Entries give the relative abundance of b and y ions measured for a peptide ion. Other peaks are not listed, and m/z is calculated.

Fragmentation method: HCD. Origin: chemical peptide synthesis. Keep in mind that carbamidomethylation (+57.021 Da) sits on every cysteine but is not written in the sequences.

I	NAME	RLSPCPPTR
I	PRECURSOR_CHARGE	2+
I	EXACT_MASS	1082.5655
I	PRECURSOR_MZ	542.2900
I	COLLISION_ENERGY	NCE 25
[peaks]
175.119(79) <y_1>
270.192(10) <b_2>
357.224(16) <b_3>
455.234(14) <b_8++>
470.272(36) <y_4>
614.308(100) <b_5>
727.356(31) <y_6>
814.388(28) <y_7>
909.461(59) <b_8>
927.472(64) <y_8>

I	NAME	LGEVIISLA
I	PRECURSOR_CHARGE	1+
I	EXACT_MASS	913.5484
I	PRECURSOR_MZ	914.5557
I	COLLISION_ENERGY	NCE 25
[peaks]
171.113(1) <b_2>
203.139(2) <y_2>
290.171(3) <y_3>
300.155(9) <b_3>
399.224(50) <b_4>
403.255(6) <y_4>
512.308(100) <b_5>
516.339(8) <y_5>
615.408(1) <y_6>
625.392(57) <b_6>
712.424(47) <b_7>
825.508(28) <b_8>

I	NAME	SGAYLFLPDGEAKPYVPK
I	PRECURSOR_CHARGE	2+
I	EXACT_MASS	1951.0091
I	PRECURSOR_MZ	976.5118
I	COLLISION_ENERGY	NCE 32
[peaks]
145.061(3) <b_2>
147.113(5) <y_1>
216.098(15) <b_3>
244.166(43) <y_2>
343.234(4) <y_3>
379.161(20) <b_4>
492.245(27) <b_5>
552.290(2) <y_10++>
600.817(14) <y_11++>
603.350(35) <y_5>
639.314(27) <b_6>
657.359(2) <y_12++>
731.445(7) <y_6>
752.398(9) <b_7>
802.482(5) <y_7>
988.546(12) <y_9>
1103.573(4) <y_10>
1200.626(100) <y_11>
1313.710(19) <y_12>
1460.778(19) <y_13>
1573.862(4) <y_14>
1708.858(2) <b_16>

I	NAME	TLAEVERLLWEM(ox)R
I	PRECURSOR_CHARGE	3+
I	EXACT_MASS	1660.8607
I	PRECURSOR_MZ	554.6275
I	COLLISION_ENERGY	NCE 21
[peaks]
215.139(17) <b_2>
286.176(3) <b_3>
319.142(1) <y_4++>
322.154(1) <y_2>
400.219(1) <b_7++>
415.219(1) <b_4>
451.197(1) <y_3>
456.761(2) <b_8++>
510.276(1) <y_7++>
513.303(1) <b_9++>
514.287(1) <b_5>
574.798(3) <y_8++>
606.343(1) <b_10++>
624.332(6) <y_9++>
637.276(4) <y_4>
688.853(13) <y_10++>
724.372(100) <y_11++>
750.360(1) <y_5>
780.914(3) <y_12++>
799.431(1) <b_7>
912.515(1) <b_8>
1025.599(1) <b_9>

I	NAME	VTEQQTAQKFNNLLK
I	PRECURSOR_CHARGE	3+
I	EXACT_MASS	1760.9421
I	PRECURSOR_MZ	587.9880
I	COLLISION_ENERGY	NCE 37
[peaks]
147.113(100) <y_1>
201.123(53) <b_2>
244.166(40) <y_4++>
260.197(56) <y_2>
373.281(9) <y_3>
601.367(19) <y_5>
716.899(14) <y_12++>
748.435(40) <y_6>
781.420(12) <y_13++>
876.530(19) <y_7>
1004.589(11) <y_8>
1075.626(14) <y_9>
1176.674(21) <y_10>
1304.732(12) <y_11>

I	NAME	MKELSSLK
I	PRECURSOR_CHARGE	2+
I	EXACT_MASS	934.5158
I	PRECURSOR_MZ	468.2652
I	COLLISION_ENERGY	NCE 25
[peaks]
147.113(9) <y_1>
260.143(21) <b_2>
260.197(2) <y_2>
347.229(3) <y_3>
389.185(9) <b_3>
402.745(31) <y_7++>
434.261(9) <y_4>
502.269(3) <b_4>
547.345(17) <y_5>
589.301(1) <b_5>
676.388(100) <y_6>
789.417(5) <b_7>
804.483(25) <y_7>

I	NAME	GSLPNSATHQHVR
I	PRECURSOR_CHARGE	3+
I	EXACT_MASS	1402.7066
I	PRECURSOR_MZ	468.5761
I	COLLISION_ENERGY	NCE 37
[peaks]
145.061(14) <b_2>
175.119(66) <y_1>
274.187(38) <y_2>
338.686(45) <y_5++>
389.209(26) <y_6++>
411.246(70) <y_3>
424.728(17) <y_7++>
468.244(50) <y_8++>
525.265(81) <y_9++>
539.305(100) <y_4>
556.273(7) <b_6>
573.792(63) <y_10++>
676.364(89) <y_5>
777.411(89) <y_6>
848.449(50) <y_7>
935.481(83) <y_8>
1049.524(48) <y_9>

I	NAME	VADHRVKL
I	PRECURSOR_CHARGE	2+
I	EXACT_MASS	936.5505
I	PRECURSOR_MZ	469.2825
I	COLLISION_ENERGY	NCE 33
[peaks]
132.102(37) <y_1>
171.113(31) <b_2>
260.197(10) <y_2>
326.716(66) <y_5++>
384.230(49) <y_6++>
403.735(23) <b_7++>
419.748(47) <y_7++>
515.366(12) <y_4>
579.300(11) <b_5>
652.425(100) <y_5>
767.452(56) <y_6>
838.489(41) <y_7>

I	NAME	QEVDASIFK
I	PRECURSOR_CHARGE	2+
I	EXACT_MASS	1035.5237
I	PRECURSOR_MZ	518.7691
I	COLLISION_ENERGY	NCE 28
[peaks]
147.113(22) <y_1>
258.108(13) <b_2>
294.181(43) <y_2>
357.177(3) <b_3>
390.219(14) <y_7++>
407.265(9) <y_3>
494.297(27) <y_4>
565.334(47) <y_5>
680.361(100) <y_6>
779.430(62) <y_7>
890.425(3) <b_8>
908.472(12) <y_8>

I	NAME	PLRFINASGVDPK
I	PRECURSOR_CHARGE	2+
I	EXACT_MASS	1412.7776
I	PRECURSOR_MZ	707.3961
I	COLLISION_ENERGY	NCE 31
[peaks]
147.113(8) <y_1>
211.144(1) <b_2>
244.166(100) <y_2>
359.193(2) <y_3>
367.245(2) <b_3>
450.259(1) <b_8++>
478.769(1) <b_9++>
514.314(1) <b_4>
515.282(1) <y_5>
585.817(2) <b_11++>
602.314(1) <y_6>
602.328(1) <y_11++>
627.398(1) <b_5>
673.352(1) <y_7>
741.441(1) <b_6>
812.478(1) <b_7>
899.510(1) <b_8>
956.531(2) <b_9>
1047.547(1) <y_10>
1055.600(4) <b_10>
1170.627(67) <b_11>